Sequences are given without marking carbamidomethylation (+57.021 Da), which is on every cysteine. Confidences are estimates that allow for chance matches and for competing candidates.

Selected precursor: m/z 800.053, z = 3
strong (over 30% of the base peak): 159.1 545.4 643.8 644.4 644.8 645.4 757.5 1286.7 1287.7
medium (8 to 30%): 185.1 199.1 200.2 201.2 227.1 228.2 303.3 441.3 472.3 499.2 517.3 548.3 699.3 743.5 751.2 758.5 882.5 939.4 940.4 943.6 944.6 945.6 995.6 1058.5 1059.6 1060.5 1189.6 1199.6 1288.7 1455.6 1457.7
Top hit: LAGSGMPTSFDEFDWIVNQGVK (strong, 90%)
Monoisotopic mass: 2397.1311 Da; Intensity explained: 44%; Backbone bonds with an ion: 8 of 21; From protein: Dual specificity protein phosphatase (Nmar_1760, A9A3V6); Taxon: Nitrosopumilus maritimus; Stretches of unproven order: L1-A2, G3-M6, P7-F13, N18-Q19, G20-K22
Ion assignments:
mz,ion
159.1,imm(W)
185.1,b2
228.2,y2-H2O
303.3,y3
472.3,y8++
499.2,b6-H2O
517.3,b6
545.4,y5
644.4,y6
757.5,y7
758.5,y7 M+1
943.6,y8
1058.5,y9
1059.6,y9 M+1
1455.6,b14

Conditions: Sample from Nitrosopumilus maritimus SCM1. Experimental condition: strain: SCM1; material: whole cells; medium: trace metal clean medium with 1 mM ammonia. The digestion used trypsin. MS instrument: Orbitrap Fusion. The fragment scans are low resolution (about ±0.5 m/z).